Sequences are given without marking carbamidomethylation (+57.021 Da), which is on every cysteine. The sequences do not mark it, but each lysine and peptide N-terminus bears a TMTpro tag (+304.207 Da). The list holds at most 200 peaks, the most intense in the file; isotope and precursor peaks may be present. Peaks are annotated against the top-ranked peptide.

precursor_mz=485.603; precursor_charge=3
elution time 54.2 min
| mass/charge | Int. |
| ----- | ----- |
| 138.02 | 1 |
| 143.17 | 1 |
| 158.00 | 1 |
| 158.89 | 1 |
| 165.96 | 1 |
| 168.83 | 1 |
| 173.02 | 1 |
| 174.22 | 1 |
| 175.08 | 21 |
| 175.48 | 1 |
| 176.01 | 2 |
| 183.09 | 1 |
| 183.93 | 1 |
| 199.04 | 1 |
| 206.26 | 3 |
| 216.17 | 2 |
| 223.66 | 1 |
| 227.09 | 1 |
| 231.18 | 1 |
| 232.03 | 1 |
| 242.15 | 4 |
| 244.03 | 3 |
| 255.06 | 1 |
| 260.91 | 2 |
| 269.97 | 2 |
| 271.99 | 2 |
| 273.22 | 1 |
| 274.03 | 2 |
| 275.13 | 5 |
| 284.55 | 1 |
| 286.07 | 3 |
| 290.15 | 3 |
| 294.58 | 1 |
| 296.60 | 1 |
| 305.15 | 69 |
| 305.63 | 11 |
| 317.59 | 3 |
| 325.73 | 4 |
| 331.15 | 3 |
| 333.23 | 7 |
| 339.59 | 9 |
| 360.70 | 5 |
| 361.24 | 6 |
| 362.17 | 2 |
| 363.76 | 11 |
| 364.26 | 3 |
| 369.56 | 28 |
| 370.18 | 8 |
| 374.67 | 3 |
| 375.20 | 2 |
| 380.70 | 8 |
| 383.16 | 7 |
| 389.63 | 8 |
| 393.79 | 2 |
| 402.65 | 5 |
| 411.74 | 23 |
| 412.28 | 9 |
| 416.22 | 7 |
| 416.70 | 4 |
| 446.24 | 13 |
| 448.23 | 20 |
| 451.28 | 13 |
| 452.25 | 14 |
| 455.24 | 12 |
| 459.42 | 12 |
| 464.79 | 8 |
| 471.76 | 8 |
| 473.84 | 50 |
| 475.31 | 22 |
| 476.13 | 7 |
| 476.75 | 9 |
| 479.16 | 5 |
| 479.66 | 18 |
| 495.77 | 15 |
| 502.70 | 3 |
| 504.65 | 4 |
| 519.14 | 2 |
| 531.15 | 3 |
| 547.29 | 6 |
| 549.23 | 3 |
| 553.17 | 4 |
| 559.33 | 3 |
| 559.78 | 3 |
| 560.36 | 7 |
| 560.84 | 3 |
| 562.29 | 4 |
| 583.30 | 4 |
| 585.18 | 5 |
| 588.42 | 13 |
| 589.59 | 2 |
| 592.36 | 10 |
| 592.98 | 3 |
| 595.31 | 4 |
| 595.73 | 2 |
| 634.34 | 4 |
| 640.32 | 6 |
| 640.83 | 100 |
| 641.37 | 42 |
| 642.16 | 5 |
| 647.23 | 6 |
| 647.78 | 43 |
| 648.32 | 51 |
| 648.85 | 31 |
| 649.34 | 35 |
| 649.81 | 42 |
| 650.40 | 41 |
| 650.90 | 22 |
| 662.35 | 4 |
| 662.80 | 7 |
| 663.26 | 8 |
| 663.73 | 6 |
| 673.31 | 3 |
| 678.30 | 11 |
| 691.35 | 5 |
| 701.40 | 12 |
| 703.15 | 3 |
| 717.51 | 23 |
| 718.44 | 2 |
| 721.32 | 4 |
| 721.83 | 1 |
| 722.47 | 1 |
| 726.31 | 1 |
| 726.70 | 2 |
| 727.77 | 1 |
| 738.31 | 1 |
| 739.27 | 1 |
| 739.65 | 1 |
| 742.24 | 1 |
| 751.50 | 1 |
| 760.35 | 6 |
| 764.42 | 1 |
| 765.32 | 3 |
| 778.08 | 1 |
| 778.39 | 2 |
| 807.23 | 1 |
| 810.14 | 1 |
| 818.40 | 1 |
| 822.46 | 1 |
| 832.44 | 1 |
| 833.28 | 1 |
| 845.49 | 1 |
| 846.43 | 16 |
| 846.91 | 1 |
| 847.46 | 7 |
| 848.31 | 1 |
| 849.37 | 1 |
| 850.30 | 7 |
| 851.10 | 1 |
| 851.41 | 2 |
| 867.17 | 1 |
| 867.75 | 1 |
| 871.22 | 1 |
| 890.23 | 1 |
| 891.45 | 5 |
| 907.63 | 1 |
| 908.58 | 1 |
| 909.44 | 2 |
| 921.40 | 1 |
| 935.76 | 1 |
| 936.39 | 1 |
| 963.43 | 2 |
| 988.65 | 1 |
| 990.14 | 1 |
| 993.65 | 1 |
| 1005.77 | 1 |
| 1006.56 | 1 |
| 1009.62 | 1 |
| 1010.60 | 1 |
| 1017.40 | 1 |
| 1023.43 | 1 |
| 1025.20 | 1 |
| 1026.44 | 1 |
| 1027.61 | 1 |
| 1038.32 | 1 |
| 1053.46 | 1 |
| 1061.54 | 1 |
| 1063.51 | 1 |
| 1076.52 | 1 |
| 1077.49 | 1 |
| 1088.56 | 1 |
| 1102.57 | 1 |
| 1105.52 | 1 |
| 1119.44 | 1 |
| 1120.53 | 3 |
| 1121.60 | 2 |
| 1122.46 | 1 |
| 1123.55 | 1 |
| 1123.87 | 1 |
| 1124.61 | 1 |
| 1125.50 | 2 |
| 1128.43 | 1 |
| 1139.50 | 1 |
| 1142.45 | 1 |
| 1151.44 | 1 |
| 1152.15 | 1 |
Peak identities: y1 (175.08) | y2 (290.15) | y4^2+ (305.15) | y5^2+ (369.56) | y3 (446.24) | b2 (475.31) | b2 isotope (476.13) | p-H2O^3+ (479.66) | y8^2+ (547.29) | a3 (560.36) | b7^2+ (583.30) | b3 (588.42) | b3 isotope (589.59) | b8^2+ (640.83) | b4 (717.51) | b4 isotope (718.44) | b5 (846.43)
First choice: GIIEEYRDR
Chance of being right: 99%
Mods: only the fixed ones; Calculated mass: 1453.7850 Da; Bond coverage: 8 of 8; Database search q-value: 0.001; Neutral mass: 1453.787 Da; Order taken from the database: none

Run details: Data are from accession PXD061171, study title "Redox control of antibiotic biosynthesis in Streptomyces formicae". The sample was sourced from Streptomyces formicae. Recorded for this sample: material: whole-cell biomass; medium: SFM agar; time: 5 days growth. For digestion, trypsin was used. The measurements used Orbitrap Eclipse as the mass spectrometer and CID for fragmentation. Fragment m/z values are accurate only to about 0.5.